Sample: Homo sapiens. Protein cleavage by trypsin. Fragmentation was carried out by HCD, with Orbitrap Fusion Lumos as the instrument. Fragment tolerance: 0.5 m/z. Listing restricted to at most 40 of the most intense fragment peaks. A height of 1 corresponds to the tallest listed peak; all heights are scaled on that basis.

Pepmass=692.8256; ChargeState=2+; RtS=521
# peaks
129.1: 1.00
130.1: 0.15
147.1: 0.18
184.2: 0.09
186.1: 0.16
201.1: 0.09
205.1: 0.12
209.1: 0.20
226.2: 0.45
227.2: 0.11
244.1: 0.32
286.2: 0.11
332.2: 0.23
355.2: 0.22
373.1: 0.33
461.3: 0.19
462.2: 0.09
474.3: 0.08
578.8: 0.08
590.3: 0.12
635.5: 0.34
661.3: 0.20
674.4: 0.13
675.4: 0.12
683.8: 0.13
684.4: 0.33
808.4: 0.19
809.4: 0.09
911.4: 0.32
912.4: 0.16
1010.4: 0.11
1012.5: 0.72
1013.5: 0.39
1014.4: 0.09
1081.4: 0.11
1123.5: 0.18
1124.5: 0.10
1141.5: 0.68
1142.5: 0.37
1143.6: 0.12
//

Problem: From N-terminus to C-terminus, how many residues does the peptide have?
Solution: Length: 12 residues.

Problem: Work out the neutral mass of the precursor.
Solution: 1383.637 Da, found by subtracting 1.00728 from the m/z and multiplying the difference by 2.

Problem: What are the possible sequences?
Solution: {"RSCNLHPCPETK": "98%"}

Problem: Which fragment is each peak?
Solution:
a1 129.1
y1 147.1
b2-H2O 226.2
b2 244.1
b4 461.3
y4 474.3
y6 674.4
precursor-H2O²⁺ 683.8
b7 808.4
b7 M+1 809.4
b8 911.4
b8 M+1 912.4
y10-H2O 1123.5
y10 1141.5
y10 M+1 1142.5